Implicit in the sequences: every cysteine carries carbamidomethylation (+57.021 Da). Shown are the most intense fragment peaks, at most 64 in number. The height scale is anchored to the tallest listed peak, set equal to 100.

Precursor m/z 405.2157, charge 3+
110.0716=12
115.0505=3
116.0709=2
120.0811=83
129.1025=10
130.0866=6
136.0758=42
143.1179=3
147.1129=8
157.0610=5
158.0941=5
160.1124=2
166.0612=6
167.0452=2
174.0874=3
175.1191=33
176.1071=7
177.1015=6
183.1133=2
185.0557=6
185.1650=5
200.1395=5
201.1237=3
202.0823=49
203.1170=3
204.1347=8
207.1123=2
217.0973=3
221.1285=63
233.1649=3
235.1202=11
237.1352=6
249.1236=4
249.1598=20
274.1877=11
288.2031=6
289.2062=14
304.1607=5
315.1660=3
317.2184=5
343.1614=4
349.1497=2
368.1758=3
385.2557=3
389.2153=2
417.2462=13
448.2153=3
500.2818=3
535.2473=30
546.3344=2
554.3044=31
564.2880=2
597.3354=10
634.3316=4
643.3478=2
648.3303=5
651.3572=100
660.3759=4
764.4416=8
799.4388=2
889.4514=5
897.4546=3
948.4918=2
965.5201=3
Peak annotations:
175.12  y1 +R
304.16  y2 +E
417.25  y3 +L
554.30  y4 +H
651.36  y5 +P
764.44  y6 +L
965.52  y8 +SN
249.12  b2 +TF
158.09  y1-17
634.33  y5-17
948.49  y8-17
221.13  a2
174.09  internal SN-28
202.08  internal SN
235.12  internal PH
315.17  internal SNL
349.15  internal FSN
110.07  Imm-H
120.08  Imm-F
Proposed sequence: TFSNLPHLER
Estimated confidence: almost certain
PTMs: none
Precursor mass error: +0.1 ppm
Intensity explained: 60%
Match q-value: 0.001
Order not fixed by the main ion series: T1-F2, S3-N4

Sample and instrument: Organisms in this study: Spodoptera frugiperda and Trichoplusia ni. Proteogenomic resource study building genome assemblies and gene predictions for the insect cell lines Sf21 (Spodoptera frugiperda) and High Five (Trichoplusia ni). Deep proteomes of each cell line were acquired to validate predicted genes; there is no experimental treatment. Sample details: strain: Sf21; material: cells; extract: tryptic peptides, high pH reversed-phase prefractionated; method: MaxQuant Andromeda peak list, HCD FTMS. The proteins were cleaved with trypsin. Fragments with a clear isotope pattern were recalculated as singly charged ions.